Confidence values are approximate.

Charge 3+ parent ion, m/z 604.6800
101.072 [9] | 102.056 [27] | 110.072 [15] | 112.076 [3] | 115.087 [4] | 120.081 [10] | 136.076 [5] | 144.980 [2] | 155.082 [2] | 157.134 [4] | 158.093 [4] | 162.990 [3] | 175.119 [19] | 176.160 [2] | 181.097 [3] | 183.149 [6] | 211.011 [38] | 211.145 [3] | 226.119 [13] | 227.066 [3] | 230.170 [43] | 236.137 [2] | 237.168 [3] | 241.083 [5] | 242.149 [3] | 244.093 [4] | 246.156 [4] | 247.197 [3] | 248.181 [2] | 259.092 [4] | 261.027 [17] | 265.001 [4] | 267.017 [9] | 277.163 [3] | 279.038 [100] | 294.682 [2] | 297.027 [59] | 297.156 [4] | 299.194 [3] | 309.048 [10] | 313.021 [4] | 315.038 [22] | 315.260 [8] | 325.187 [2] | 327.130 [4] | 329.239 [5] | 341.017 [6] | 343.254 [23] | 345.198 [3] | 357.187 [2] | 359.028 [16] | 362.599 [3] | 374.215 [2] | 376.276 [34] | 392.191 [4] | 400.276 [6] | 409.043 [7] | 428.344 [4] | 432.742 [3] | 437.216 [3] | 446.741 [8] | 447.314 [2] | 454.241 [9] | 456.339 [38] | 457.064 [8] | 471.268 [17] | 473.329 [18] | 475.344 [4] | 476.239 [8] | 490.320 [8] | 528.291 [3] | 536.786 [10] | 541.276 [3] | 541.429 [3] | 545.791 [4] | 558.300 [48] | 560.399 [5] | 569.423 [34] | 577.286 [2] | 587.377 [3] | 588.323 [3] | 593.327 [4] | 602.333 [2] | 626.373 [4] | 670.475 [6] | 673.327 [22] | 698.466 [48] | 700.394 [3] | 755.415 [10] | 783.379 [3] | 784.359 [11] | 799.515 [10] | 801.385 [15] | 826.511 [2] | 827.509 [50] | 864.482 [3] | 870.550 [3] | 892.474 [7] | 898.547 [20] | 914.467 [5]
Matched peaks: 101.072 is imm(Q), 102.056 is imm(E), 158.093 is y_1-NH3+, 175.119 is y_1+, 230.170 is whole tag, 236.137 is y_4++, 246.156 is y_2+, 297.156 is PQA internal, 315.260 is a_1+, 343.254 is b_1+, 357.187 is y_3-NH3+, 374.215 is y_3+, 392.191 is y_7-H2O++, 428.344 is a_2+, 454.241 is y_4-NH3+, 456.339 is b_2+, 471.268 is y_4+, 541.276 is y_5-NH3+, 541.429 is a_3+, 558.300 is y_5+, 569.423 is b_3+, 670.475 is a_4+, 673.327 is y_6+, 698.466 is b_4+, 783.379 is y_7-H2O+, 784.359 is y_7-NH3+, 799.515 is a_5+, 801.385 is y_7+, 827.509 is b_5+, 870.550 is a_6+, 898.547 is b_6+, 914.467 is y_8+
Likeliest peptide: (tmt)-LLLEEALQDSPQAR [strong]
Formula: C76[13C]4H135N20[15N]O26; Monoisotopic mass: 1810.9992 Da; Mass error: +10.5 ppm; Matched intensity: 46%; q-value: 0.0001; From protein: DCC-interacting protein 13-beta (Appl2, Q8K3G9); Protein positions: 7-20; Neutral mass: 1811.018 Da; Residues the ladder does not order: none

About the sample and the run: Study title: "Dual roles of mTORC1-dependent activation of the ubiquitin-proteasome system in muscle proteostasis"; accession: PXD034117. The sample comes from Mus musculus. Experimental condition: material: skeletal muscle. Protease: trypsin. Tandem mass spectra were obtained on Q Exactive HF.